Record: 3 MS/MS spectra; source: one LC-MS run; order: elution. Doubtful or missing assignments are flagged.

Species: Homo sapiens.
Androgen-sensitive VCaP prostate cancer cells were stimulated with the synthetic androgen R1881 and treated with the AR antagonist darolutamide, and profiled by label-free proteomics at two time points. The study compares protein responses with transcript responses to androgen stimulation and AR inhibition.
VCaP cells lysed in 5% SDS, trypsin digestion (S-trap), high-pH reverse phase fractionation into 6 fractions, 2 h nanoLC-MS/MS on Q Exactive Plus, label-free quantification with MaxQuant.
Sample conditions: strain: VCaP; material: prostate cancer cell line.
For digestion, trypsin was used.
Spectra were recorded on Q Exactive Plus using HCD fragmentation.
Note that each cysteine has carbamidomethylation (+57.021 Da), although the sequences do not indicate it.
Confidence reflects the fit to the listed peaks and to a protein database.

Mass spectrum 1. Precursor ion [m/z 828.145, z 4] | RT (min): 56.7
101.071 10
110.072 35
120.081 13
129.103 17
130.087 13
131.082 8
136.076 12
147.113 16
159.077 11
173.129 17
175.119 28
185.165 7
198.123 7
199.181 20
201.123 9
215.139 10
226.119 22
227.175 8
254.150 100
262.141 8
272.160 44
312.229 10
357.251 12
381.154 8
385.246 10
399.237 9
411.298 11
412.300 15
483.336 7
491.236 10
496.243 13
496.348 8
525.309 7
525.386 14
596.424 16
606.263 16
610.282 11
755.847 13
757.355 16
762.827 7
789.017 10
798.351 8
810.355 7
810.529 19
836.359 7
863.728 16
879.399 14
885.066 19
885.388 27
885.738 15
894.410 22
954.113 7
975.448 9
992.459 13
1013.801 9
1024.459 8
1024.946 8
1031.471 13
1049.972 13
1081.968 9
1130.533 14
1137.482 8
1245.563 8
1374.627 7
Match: ASLLTGLPQHQN(deam)GM(ox)YGLHQDVHHFNSFDK with an M+1 precursor (85%)
Labelled peaks: 147.113 y1, 262.141 y2, 496.243 y4, 610.282 y5, 757.355 y6, 894.410 y7, 1031.471 y8, 1130.533 y9, 1245.563 y10, 755.847 y12^2, 1024.459 y17^2, 1081.968 y18^2, 885.066 y22^3, 975.448 y25^3, 159.077 b2, 272.160 b3, 385.246 b4, 129.103 y1-H2O, 130.087 y1-NH3, 992.459 y17-CH4SO^2, 1049.972 y18-CH4SO^2, 1137.482 y19-NH3^2, 1374.627 y23-H2O^2, 254.150 b3-H2O, 525.309 b6-H2O, 131.082 a2, 357.251 a4, 173.129 int(SL-CO), 198.123 int(PQ-CO), 199.181 int(LL-CO), 201.123 int(SL), 215.139 int(LT), 226.119 int(PQ), 227.175 int(LL), 381.154 int(HQN(deam)), 491.236 int(PQHQ), 606.263 int(PQHQN(deam)), 101.071 immonium Q, 110.072 immonium H, 120.081 immonium F, 136.076 immonium Y

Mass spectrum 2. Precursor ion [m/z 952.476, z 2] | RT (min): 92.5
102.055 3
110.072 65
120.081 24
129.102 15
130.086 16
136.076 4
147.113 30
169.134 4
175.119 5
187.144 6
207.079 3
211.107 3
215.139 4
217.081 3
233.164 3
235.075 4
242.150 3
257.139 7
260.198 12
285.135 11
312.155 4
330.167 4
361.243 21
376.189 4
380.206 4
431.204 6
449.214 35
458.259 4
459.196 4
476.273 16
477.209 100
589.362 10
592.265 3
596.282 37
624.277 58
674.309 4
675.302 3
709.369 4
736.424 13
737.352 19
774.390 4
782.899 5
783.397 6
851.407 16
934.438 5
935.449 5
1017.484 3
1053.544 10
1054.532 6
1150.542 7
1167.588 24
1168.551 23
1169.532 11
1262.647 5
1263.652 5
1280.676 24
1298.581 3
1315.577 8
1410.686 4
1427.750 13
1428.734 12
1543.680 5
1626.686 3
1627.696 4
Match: LN(-nh3)EHFLNTTDFLDTIK (70%)
Labelled peaks: 147.113 y1, 260.198 y2, 361.243 y3, 476.273 y4, 589.362 y5, 736.424 y6, 1053.544 y9, 1167.588 y10, 1280.676 y11, 1427.750 y12, 782.899 y13^2, 211.107 b2, 477.209 b4, 624.277 b5, 737.352 b6, 851.407 b7, 1315.577 b11, 1543.680 b13, 129.102 y1-H2O, 130.086 y1-NH3, 458.259 y4-H2O, 1150.542 y10-NH3, 1262.647 y11-H2O, 1263.652 y11-NH3, 774.390 y13-NH3^2, 459.196 b4-H2O, 934.438 b8-H2O, 1298.581 b11-NH3, 1410.686 b12-H2O, 1627.696 b14-NH3, 312.155 a3, 449.214 a4, 596.282 a5, 709.369 a6, 187.144 int(TI-CO), 215.139 int(TI), 217.081 int(TD), 257.139 int(HF-CO), 285.135 int(HF), 330.167 int(LDT), 376.189 int(DFL), 102.055 immonium E, 110.072 immonium H, 120.081 immonium F, 783.397 y13^2 13C, 935.449 b8-H2O 13C

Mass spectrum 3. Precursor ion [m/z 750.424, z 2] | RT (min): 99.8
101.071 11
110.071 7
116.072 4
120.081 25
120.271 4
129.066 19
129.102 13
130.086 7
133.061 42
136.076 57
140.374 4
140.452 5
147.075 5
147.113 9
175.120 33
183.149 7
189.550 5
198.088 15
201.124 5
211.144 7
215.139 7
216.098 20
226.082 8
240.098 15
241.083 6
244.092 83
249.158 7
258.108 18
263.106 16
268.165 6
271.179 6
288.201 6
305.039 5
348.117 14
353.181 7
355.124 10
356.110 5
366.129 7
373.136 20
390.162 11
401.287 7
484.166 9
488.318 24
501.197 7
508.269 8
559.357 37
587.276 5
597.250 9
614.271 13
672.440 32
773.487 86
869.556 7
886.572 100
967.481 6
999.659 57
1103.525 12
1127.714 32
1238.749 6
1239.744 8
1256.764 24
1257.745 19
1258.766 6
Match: N(deam)QEQLLTLASILR (65%); or NQ(deam)EQLLTLASILR (35%)
Labelled peaks for the leading candidate: 175.120 y1, 288.201 y2, 401.287 y3, 488.318 y4, 559.357 y5, 672.440 y6, 773.487 y7, 886.572 y8, 999.659 y9, 1127.714 y10, 1256.764 y11, 244.092 b2, 373.136 b3, 501.197 b4, 614.271 b5, 271.179 y2-NH3, 869.556 y8-NH3, 1238.749 y11-H2O, 1239.744 y11-NH3, 226.082 b2-H2O, 355.124 b3-H2O, 356.110 b3-NH3, 484.166 b4-NH3, 597.250 b5-NH3, 216.098 a2, 201.124 int(SI), 215.139 int(LT), 240.098 int(QE-H2O), 258.108 int(QE), 101.071 immonium Q